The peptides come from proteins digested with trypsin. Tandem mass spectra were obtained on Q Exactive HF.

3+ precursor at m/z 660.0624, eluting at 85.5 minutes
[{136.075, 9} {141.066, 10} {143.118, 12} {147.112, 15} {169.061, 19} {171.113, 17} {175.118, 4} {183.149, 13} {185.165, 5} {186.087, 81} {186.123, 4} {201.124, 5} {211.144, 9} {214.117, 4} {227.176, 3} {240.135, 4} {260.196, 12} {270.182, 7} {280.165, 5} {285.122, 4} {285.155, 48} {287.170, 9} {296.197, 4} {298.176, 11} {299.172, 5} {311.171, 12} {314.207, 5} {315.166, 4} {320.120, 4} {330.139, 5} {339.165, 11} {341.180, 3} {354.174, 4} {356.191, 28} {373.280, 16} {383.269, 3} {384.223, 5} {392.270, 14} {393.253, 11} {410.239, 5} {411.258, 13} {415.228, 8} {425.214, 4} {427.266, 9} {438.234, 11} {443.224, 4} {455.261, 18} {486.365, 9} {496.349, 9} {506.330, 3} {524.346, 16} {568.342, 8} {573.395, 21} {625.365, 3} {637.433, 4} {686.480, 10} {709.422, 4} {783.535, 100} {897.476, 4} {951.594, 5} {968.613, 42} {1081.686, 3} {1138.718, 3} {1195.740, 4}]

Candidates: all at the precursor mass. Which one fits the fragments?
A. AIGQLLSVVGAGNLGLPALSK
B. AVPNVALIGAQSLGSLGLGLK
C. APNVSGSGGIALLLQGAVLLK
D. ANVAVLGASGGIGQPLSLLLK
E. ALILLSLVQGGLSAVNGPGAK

The answer is D. Matches (b and y ions) = 1 for A, 3 for B, 3 for C, 19 for D and 1 for E.

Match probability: 99%
Ion assignments: y1 = 147.112, y2 = 260.196, y3 = 373.280, y4 = 486.365, y5 = 573.395, y6 = 686.480, y7 = 783.535, y7²⁺ = 392.270, y9 = 968.613, y10 = 1081.686, y11 = 1138.718, y12 = 1195.740, b2 = 186.087, b3 = 285.155, b4 = 356.191, b5 = 455.261, b6 = 568.342, b7 = 625.365, b11 = 897.476, y7-H2O²⁺ = 383.269, y9-NH3 = 951.594, b2-NH3 = 169.061, b4-NH3 = 339.165, b5-NH3 = 438.234, a5 = 427.266, internal VA-CO = 143.118, internal VA = 171.113, internal PL-CO = 183.149, internal NV-CO = 186.123, internal LS = 201.124, internal PL = 211.144, internal NV = 214.117, internal LL = 227.176, internal VAV = 270.182, internal PLS-H2O = 280.165, internal LSL-H2O = 296.197, internal PLS = 298.176, internal IGQ = 299.172, internal LSL = 314.207, internal SGGI = 315.166, internal NVAV = 384.223, internal PLSL = 411.258, internal PLSLL = 524.346